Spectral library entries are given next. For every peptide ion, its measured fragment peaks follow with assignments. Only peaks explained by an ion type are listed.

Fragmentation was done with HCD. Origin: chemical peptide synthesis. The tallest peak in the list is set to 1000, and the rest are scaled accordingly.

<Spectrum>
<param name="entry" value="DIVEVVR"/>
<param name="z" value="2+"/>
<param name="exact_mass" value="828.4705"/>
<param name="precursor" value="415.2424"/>
<mz_values>158.092 175.119 199.144 201.123 229.118 257.161 274.187 328.187 356.229 373.256 484.288 502.298 584.342 601.366</mz_values>
<intensity_values>15 107 13 1000 240 62 34 60 27 183 33 356 15 713</intensity_values>
<ann>"y1-NH3" "y1" "internal VV" "a2" "b2" "y2-NH3" "y2" "b3" "y3-NH3" "y3" "y4-H2O" "y4" "y5-NH3" "y5"</ann>
</Spectrum>
Chance of being right: 99%

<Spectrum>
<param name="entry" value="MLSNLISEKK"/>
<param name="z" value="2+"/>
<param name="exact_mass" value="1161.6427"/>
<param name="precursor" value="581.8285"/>
<mz_values>129.102 130.086 147.113 201.124 217.137 245.132 275.207 315.166 332.163 404.251 416.251 428.251 446.206 459.766 491.283 516.309 531.298 542.265 559.290 572.825 604.366 644.380 655.353 672.377 717.450 742.375 814.472 831.493 870.435 888.454 900.520 901.502 918.525 1031.611</mz_values>
<intensity_values>276 42 235 37 811 402 178 31 125 41 23 40 72 313 252 275 41 47 173 394 295 29 23 50 127 22 22 231 28 41 30 89 1000 148</intensity_values>
<ann>"y1-H2O" "y1-NH3" "y1" "internal LS" "a2" "b2" "y2" "internal LSN" "b3" "y3" "y7 2+" "internal LSNL" "b4" "y8 2+" "y4" "y9 2+" "a5" "b5-NH3" "b5" "p-H2O 2+" "y5" "a6" "b6-NH3" "b6" "y6" "b7-NH3" "y7-NH3" "y7" "b8-H2O" "b8" "y8-H2O" "y8-NH3" "y8" "y9"</ann>
</Spectrum>
Chance of being right: 99%

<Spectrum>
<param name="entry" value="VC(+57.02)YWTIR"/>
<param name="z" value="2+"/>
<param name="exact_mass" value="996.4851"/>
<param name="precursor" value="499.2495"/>
<mz_values>133.043 136.076 158.092 159.091 175.119 187.144 215.139 232.111 260.107 270.121 271.176 279.654 288.133 288.202 296.105 322.153 324.100 350.149 372.224 389.249 433.187 440.711 451.198 510.181 558.305 575.330 720.375 721.369 738.392 881.404 898.424</mz_values>
<intensity_values>101 252 49 61 346 71 56 124 206 24 71 22 30 74 233 41 97 72 50 263 53 32 54 27 68 538 38 46 1000 28 458</intensity_values>
<ann>"immonium C(cam)" "immonium Y" "y1-NH3" "immonium W" "y1" "internal TI-CO" "internal TI" "a2" "b2" "internal WT-H2O" "y2-NH3" "y4-NH3 2+" "internal WT" "y2" "internal C(+57.02)Y-CO" "internal YW-CO" "internal C(+57.02)Y" "internal YW" "y3-NH3" "y3" "internal YWT-H2O" "y6-H2O 2+" "internal YWT" "internal C(+57.02)YW" "y4-NH3" "y4" "y5-H2O" "y5-NH3" "y5" "y6-NH3" "y6"</ann>
</Spectrum>
Chance of being right: 99%